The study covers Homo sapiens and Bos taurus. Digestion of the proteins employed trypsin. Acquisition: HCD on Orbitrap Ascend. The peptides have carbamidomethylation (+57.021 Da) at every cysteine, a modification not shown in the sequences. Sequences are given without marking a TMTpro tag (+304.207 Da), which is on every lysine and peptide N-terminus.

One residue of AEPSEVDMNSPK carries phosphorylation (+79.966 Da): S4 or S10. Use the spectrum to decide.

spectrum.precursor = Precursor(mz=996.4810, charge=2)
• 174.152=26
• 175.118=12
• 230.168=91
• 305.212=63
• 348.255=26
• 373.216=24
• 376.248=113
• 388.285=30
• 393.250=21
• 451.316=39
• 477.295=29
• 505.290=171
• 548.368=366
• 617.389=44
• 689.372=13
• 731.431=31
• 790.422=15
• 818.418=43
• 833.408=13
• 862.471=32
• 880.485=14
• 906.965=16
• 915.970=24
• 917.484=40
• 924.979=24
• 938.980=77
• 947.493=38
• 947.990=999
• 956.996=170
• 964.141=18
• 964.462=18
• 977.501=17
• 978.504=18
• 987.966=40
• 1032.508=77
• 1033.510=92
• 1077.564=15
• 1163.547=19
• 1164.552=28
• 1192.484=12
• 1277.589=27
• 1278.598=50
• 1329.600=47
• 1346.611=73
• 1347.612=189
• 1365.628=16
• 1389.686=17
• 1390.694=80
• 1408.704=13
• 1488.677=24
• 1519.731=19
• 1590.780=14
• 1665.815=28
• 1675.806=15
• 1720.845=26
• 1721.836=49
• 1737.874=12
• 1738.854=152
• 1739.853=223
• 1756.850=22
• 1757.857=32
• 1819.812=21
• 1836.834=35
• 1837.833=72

site: S10 | peptide: AEPSEVDMNS(+79.97)PK. On the basis of b5 at 818.418, b6 at 917.484 and b7 at 1032.508, the site that fits is S10, not S4.

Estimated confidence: 99%
Fragment ions:
- 451.316: y1
- 548.368: y2
- 376.248: b1
- 505.290: b2
- 689.372: b4
- 818.418: b5
- 917.484: b6
- 1032.508: b7
- 1163.547: b8
- 1277.589: b9
- 617.389: y3-H3PO4
- 731.431: y4-H3PO4
- 862.471: y5-H3PO4
- 977.501: y6-H3PO4
- 1389.686: y10-H3PO4
- 1346.611: b10-H3PO4
- 348.255: a1
- 477.295: a2
- 790.422: a5
- 947.493: parent-H3PO4++
- 987.966: parent-NH3++
- 305.212: intact tag
- 978.504: y6-H3PO4 13C
- 1033.510: b7 13C